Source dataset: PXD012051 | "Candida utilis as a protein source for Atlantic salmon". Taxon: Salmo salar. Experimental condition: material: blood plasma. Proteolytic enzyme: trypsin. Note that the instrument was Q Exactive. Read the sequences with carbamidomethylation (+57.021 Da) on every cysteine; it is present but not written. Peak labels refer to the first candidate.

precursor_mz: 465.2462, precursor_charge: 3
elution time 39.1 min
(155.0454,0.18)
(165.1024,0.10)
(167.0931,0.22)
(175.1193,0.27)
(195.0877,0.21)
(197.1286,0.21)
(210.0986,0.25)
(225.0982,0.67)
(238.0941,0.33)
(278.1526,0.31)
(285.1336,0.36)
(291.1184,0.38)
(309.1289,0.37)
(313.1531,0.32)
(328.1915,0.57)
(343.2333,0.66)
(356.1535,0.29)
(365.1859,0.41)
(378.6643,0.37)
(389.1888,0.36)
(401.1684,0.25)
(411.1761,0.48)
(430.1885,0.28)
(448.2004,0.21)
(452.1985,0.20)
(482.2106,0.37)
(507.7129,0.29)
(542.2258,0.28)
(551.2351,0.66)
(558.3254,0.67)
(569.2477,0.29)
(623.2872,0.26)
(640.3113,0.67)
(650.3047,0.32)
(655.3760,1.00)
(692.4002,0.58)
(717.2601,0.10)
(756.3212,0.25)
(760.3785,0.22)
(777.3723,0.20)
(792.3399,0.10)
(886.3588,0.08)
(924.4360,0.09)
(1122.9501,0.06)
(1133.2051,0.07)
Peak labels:
  343.2333 y3 +PVK
  558.3254 y6 +GSA
  655.3760 y7 +P
  328.1915 y7(2+)
  225.0982 b2 +SH
  411.1761 b3 +W
  482.2106 b4 +A
  569.2477 b5 +S
  551.2351 b5-H2O
  650.3047 b6-H2O
Candidate peptides: {"SHWASVAPGSAPVK": 0.99}
Formula: C63H96N18O18; Calculated mass: 1392.7150 Da; Mass error: +1.3 ppm; Intensity explained: 38%; Precursor neutral mass: 1392.717 Da; Specificity: one end was not made by the enzyme